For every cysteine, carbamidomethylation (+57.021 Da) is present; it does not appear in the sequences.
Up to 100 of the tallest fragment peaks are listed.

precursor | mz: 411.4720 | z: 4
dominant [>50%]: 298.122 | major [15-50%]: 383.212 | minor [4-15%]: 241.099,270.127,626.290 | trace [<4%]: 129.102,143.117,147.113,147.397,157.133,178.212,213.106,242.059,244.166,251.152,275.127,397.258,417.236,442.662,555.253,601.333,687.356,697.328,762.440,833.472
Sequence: AGRPEDALADLHHLK
Match confidence: 90%
PTMs: none
Elemental formula: C71H115N23O22
Calculated monoisotopic mass: 1641.8587 Da
Species: Trichoplusia ni
Neutral mass: 1641.859 Da
Order not shown by the fragments: A1-D6, D10-H12, H13-L14
Annotation:
129.102	y(1)-H2O
147.113	y(1)
397.258	y(3)
417.236	y(7)²⁺
626.290	b(6)
697.328	b(7)
762.440	y(6)
833.472	y(7)

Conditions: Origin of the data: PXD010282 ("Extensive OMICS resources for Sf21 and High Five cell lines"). The study's record names Spodoptera frugiperda and Trichoplusia ni. Conditions of this sample: strain: High Five; material: cells; extract: tryptic peptides, high pH reversed-phase prefractionated; method: MaxQuant Andromeda peak list, HCD FTMS. The digest was prepared with trypsin. Where isotope peaks gave a fragment's charge, it was converted to its singly charged m/z.